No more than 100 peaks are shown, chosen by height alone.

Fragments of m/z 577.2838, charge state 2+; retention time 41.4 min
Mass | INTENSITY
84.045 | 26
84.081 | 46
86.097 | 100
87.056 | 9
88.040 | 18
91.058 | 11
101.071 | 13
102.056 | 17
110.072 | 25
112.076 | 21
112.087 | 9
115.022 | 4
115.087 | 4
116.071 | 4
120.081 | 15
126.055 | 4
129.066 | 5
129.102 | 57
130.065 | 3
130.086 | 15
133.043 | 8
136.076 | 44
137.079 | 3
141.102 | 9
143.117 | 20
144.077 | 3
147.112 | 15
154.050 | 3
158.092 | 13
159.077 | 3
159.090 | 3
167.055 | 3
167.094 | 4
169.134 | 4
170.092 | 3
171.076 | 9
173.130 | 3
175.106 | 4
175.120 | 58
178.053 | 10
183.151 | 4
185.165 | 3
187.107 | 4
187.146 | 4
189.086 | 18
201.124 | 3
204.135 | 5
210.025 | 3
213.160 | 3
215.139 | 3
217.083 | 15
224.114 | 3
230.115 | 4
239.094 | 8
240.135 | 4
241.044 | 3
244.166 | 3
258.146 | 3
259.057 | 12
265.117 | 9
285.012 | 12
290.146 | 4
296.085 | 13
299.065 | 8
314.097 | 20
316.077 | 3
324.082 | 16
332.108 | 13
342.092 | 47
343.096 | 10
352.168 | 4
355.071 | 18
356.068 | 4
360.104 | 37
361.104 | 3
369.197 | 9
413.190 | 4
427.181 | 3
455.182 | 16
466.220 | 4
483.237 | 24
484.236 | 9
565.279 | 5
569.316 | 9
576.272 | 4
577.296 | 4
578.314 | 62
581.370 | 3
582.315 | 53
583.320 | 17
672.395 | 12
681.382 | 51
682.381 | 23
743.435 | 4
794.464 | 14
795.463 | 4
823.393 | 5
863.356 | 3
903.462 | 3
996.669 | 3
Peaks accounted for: 175.120 is y1 +R; 369.197 is y3 +GH; 483.237 is y4 +N; 582.315 is y5 +V; 681.382 is y6 +V; 794.464 is y7 +L; 259.057 is b2 +(+27.99)-DD; 360.104 is b3 +T; 158.092 is y1-NH3; 352.168 is y3-NH3; 466.220 is y4-NH3; 565.279 is y5-NH3; 241.044 is b2-H2O; 342.092 is b3-H2O; 455.182 is b4-H2O; 332.108 is a3; 185.165 is int(LV-CO); 187.146 is int(TL-CO); 189.086 is int(DT-CO); 213.160 is int(LV); 215.139 is int(TL); 217.083 is int(DT); 86.097 is immonium L/I; 87.056 is immonium N; 88.040 is immonium D; 110.072 is immonium H; 112.087 is immonium R-NH3; 343.096 is b3-H2O+i; 361.104 is b3+i; 484.236 is y4+i; 583.320 is y5+i; 682.381 is y6+i; 795.463 is y7+i
Potential peptides:
1) (+27.99)-DDTLVVNGHR: 0.85
2) another sequence or form: 0.15
Molecular formula: C47H76N16O18
Calculated monoisotopic mass: 1152.5524 Da
Mass error: +0.6 ppm
Explained intensity: 49%
Taxon: Trypanosoma brucei
Residues whose order the peaks leave open: D1-D2, G8-H9

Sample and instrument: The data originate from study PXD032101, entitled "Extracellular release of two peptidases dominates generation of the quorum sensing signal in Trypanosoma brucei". Sample organism: Trypanosoma brucei. Parasites incubated 2 h in serum-free Creek's Minimal Medium; supernatant acetone-precipitated, short SDS-PAGE, in-gel trypsin digestion; nano-HPLC (Acclaim PepMap 50 cm) on Q Exactive, 90 min gradient, MASCOT search. Experimental condition: material: culture supernatant (released proteins); medium: Creek's Minimal Medium without serum; time: stumpy form; extract: acetone-precipitated protein, in-gel trypsin digest. Proteins were proteolysed with trypsin. Spectra from Q Exactive.